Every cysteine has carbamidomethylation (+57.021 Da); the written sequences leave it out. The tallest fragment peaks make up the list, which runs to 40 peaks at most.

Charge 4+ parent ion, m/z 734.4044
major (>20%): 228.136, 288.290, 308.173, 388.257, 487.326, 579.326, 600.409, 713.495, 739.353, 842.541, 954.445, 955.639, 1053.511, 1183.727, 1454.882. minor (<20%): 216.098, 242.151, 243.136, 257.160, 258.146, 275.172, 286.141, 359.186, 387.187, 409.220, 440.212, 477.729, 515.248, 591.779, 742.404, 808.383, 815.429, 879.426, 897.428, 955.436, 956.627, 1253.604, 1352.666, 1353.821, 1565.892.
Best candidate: AHVTLGCSAGVEAVQTGLDLLEILVLQK
Match confidence: confident, 99%
Next best: -
PTMs: only the fixed ones | Monoisotopic mass: 2933.5896 Da | Mass error: -0.4 ppm | Cleavages seen: 19 of 27 | Source protein: 2',3'-cyclic-nucleotide 3'-phosphodiesterase (cnp, A0AC58J1L0) | Protein positions: 333-360 | Protein's organism: Danio rerio | Observed mass: 2933.588 Da
Peak identities:
- SAG internal, 216.098
- VQ internal, 228.136
- LQ internal, 242.151
- LE internal, 243.136
- y2-18, 257.160
- y2-17, 258.146
- y2, 275.172
- GVE internal, 286.141
- b3, 308.173
- TGLD internal, 387.187
- y3, 388.257
- b4, 409.220
- b9-18^2, 440.212
- b10^2, 477.729
- y4, 487.326
- b6, 579.326
- b12^2, 591.779
- y5, 600.409
- y6, 713.495
- b7, 739.353
- b8-18, 808.383
- y7, 842.541
- b9-18, 879.426
- b9, 897.428
- b10, 954.445
- b11, 1053.511
- y10, 1183.727
- b13, 1253.604
- b14, 1352.666
- y12, 1353.821
- y13, 1454.882
- y14-17, 1565.892

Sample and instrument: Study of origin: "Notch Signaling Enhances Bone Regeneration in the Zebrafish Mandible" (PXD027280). The sample was prepared from Danio rerio. Experimental condition: material: regenerating mandible tissue. Digestion of the proteins employed trypsin. The measurements were made on Q Exactive HF. Charge deconvolution was applied to those fragments whose charge was readable.